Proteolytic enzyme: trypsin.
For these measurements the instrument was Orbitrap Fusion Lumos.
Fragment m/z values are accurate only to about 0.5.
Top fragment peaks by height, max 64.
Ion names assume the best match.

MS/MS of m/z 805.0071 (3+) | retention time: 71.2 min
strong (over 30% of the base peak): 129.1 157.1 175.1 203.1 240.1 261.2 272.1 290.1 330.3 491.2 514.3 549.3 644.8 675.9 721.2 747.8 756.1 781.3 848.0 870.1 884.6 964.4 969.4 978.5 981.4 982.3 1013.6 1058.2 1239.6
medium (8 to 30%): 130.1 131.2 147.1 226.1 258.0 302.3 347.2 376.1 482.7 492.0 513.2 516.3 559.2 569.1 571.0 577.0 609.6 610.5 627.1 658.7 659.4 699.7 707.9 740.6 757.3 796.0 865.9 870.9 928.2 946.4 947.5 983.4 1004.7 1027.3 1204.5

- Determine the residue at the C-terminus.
  K = lysine.

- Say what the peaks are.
  y1 147.1, y2 261.2, y2^2 131.2, y3 376.1, y4 513.2, y8 981.4, y8^2 491.2, y10 1239.6, y14^2 870.1, y16^2 1027.3, b2 203.1, b3 290.1, y1-H2O 129.1, y17-H3PO4^2 1013.6, b3-H2O 272.1, b12-H2O^2 707.9, a2 175.1, y8+i 982.3

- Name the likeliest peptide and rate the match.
  1. SDSAS(+79.97)FLEEKEEPQENHDNK | 0.85
2. SDS(+79.97)ASFLEEKEEPQENHDNK | 0.10
Localization is not certain.

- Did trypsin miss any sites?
  After K10; 1 in total.

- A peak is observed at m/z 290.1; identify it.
  mz=290.1; ion=b3; description=the first 3 residues (SDS), charge 1+

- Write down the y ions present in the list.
  y1, y2, y3, y4, y8, y10, y14 and y16.

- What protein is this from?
  Heterogeneous nuclear rnp K-like protein 2 (HEK2, P38199), residues 358 to 377.